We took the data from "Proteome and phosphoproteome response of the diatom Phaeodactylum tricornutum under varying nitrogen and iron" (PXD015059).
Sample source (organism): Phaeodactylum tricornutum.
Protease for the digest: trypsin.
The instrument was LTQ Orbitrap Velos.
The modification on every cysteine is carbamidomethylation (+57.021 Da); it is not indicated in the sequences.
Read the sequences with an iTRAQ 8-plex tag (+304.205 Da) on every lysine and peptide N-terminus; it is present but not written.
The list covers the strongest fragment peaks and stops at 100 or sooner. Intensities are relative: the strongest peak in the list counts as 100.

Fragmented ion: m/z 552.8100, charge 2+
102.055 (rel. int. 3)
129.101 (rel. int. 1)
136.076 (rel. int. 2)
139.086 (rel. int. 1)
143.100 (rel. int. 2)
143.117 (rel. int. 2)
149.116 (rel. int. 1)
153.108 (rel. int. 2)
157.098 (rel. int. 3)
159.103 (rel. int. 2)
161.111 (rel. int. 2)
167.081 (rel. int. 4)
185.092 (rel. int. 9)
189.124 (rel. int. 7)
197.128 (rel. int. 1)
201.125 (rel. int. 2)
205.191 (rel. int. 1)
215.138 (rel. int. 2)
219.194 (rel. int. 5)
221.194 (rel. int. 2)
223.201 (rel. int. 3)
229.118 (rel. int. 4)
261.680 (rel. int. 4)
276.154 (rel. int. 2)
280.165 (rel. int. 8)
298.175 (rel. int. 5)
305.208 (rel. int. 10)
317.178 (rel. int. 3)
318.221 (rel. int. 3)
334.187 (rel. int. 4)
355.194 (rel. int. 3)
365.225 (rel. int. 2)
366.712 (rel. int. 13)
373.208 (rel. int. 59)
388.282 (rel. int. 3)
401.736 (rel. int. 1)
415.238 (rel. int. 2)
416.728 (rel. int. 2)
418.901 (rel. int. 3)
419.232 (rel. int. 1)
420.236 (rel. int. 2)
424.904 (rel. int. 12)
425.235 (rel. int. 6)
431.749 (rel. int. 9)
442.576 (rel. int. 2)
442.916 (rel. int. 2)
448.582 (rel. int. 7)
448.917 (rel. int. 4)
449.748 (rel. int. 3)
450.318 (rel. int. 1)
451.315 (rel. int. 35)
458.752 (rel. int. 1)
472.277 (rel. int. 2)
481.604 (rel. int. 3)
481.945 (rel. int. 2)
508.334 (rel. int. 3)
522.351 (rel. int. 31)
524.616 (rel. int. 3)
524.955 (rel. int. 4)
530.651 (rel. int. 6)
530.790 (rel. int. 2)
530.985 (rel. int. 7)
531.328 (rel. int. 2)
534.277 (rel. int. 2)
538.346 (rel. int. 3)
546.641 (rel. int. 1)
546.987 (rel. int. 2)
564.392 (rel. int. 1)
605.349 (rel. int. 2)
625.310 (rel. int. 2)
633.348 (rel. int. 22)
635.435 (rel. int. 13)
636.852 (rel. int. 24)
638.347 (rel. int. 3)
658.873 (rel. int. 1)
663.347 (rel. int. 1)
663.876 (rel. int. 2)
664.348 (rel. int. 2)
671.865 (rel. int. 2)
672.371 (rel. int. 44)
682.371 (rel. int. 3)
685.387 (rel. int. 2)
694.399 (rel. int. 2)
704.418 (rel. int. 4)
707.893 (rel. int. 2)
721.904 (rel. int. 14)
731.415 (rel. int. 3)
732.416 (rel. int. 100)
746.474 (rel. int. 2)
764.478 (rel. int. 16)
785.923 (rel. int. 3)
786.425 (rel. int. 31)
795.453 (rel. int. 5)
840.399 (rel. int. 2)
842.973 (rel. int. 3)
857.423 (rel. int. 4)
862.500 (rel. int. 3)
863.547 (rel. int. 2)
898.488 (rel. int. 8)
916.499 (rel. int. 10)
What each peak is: 189.124 y2; 276.154 y3; 280.165 int. PSL-H2O; 298.175 int. PSL; 355.194 y4-H2O; 373.208 y4; 420.236 b1; 472.277 y5; 534.277 b2; 605.349 a3; 633.348 b3; 685.387 y7; 704.418 a4; 732.416 b4; 898.488 b6-H2O; 916.499 b6
Possible peptides: {"DNVVPSLG": "confident"}
Molecular formula: C41[13C]7H81N12[15N]O16; Precursor mass error: -6.8 ppm; Intensity explained: 35%; Order not fixed by the main ion series: L7-G8